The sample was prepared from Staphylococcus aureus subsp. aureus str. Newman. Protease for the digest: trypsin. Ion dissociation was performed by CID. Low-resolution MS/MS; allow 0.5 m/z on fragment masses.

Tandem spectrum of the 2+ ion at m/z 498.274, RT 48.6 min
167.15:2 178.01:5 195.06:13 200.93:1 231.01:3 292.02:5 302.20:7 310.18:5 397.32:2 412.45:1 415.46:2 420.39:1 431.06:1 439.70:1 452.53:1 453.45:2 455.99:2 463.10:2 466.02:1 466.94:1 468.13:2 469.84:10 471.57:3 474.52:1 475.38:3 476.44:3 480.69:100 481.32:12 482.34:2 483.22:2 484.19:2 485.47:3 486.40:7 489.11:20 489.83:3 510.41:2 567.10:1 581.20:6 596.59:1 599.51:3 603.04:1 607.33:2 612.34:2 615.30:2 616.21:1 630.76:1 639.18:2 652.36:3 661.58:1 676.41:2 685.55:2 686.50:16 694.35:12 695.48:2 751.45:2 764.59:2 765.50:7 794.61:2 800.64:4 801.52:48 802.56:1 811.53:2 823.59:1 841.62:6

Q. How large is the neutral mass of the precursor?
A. Mass (neutral) 994.533 Da, computed as (m/z − 1.00728) × 2.

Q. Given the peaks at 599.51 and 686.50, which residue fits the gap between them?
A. The residue matching the gap of 86.99 is serine (S), residue mass 87.03.

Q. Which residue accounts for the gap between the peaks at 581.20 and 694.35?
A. gap=113.15; residue=leucine or isoleucine (L/I); residue mass=113.08

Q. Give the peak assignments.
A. y2 +FK[+8.0142] (302.20) | y4 +AI (486.40) | y5 +I (599.51) | y6 +S (686.50) | y7 +D (801.52) | y8 2+ +H (469.84) | b2 +GH (195.06) | b3 +D (310.18) | b6 +SIA (581.20) | b7 +I (694.35) | b8 +F (841.62) | b3-H2O (292.02) | precursor-H2O 2+ (489.11) | b7 iso1 (695.48) | y7 iso1 (802.56)

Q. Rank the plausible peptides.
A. GHDSIAIFK[+8.0142] [99%]